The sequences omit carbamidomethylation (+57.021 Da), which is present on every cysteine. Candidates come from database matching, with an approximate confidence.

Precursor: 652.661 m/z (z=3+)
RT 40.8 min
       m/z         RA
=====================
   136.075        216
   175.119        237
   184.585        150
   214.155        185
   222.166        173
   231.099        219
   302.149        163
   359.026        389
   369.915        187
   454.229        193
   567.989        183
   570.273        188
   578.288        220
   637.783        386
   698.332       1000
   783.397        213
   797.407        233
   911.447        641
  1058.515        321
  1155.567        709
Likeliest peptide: QLTGAASTAPFGGVGASGNHR, very likely, 90%
PTMs: none
Elemental formula: C82H130N28O28
Matched intensity: 69%
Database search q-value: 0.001
Neutral mass: 1954.961 Da
Order not fixed by the main ion series: Q1-A9, G15-A16, S17-H20
Annotation:
175.119 → y(1)
570.273 → y(5)
698.332 → y(7)
797.407 → y(8)
911.447 → y(10)
1058.515 → y(11)
1155.567 → y(12)
578.288 → y(12)^2
454.229 → b(5)-NH3
783.397 → b(9)-H2O
214.155 → a(2)
302.149 → internal-PFG

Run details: Peptides were produced with trypsin as the protease. Fragment spectra were generated by HCD and measured on Q Exactive.